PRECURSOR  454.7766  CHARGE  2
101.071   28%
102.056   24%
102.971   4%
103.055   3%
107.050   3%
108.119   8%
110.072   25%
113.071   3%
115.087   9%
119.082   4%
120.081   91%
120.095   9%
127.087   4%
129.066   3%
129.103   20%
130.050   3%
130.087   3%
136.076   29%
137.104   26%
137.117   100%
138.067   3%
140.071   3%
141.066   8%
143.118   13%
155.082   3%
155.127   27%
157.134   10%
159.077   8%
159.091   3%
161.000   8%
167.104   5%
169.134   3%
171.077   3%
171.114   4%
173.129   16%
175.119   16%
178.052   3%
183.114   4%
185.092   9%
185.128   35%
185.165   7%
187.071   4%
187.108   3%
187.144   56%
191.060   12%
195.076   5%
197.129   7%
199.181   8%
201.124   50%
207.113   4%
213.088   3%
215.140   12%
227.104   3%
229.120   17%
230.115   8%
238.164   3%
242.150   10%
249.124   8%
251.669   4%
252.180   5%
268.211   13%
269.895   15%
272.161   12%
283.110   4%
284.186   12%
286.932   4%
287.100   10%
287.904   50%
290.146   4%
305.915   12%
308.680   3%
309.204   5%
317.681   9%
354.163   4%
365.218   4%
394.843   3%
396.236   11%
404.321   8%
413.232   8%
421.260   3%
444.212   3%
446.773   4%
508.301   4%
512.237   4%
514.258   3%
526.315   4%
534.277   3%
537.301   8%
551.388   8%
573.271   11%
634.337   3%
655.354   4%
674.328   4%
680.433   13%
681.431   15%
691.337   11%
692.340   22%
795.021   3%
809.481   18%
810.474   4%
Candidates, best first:
* VEEFK[+8.0142]LK[+8.0142], probable
Calculated monoisotopic mass: 907.5350 Da
Precursor mass error: +4.0 ppm
Matched intensity: 33%
Observed mass: 907.539 Da
Matched peaks:
102.06 immonium E
120.08 immonium F
137.12 y1-H2O
155.13 y1
201.12 a2
229.12 b2
268.21 y2
396.24 y6-H2O^2+
404.32 y3
526.32 internal EFK[+8.0142]L
551.39 y4
680.43 y5
809.48 y6

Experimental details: The sample: organism: Homo sapiens; hepatitis C virus; strain: Huh7.5; material: cell lysate streptavidin pull-down; extract: biotinylated proteins, streptavidin enrichment, in-gel trypsin digest. Proteins were subjected to digestion with trypsin. Peptides were fragmented with HCD and the spectra were recorded on Q Exactive.